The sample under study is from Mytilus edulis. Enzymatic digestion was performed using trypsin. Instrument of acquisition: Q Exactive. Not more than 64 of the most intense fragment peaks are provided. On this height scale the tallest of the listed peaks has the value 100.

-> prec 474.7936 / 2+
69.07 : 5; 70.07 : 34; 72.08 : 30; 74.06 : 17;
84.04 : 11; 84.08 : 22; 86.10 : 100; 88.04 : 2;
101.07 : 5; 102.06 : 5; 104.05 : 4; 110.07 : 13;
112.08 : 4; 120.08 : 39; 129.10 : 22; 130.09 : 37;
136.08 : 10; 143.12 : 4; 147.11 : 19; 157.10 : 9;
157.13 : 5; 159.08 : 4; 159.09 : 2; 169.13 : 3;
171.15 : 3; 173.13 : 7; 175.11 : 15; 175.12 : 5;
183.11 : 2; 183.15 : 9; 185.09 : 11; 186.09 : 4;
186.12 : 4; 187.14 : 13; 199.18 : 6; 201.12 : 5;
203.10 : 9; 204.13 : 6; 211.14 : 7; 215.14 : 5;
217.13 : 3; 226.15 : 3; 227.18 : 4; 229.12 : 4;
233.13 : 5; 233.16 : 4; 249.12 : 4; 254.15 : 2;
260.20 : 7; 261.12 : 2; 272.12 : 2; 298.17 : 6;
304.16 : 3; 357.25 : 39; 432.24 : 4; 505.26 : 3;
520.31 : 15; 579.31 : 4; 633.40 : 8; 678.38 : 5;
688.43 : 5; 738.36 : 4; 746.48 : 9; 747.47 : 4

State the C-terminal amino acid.
Residue: lysine (K).

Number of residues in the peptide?
A total of 8 residues.

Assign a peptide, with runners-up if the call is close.
* TTLLYPIK - 0.99

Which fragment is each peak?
{"147.11": "y1", "260.20": "y2", "357.25": "y3", "520.31": "y4", "633.40": "y5", "746.48": "y6", "203.10": "b2", "129.10": "y1-H2O", "130.09": "y1-NH3", "185.09": "b2-H2O", "298.17": "b3-H2O", "74.06": "a1", "175.11": "a2", "183.15": "int PI-CO", "187.14": "int TL-CO", "199.18": "int LL-CO", "211.14": "int PI", "215.14": "int TL", "227.18": "int LL", "233.13": "int YP-CO", "261.12": "int YP", "70.07": "imm(P)", "84.08": "imm(K-NH3)", "86.10": "imm(L/I)", "136.08": "imm(Y)"}
Apparently also in the isolation window: DGVVFGVEK/2 at m/z 475.25, with b3 272.12, y4 432.24, y5 579.31, y6 678.38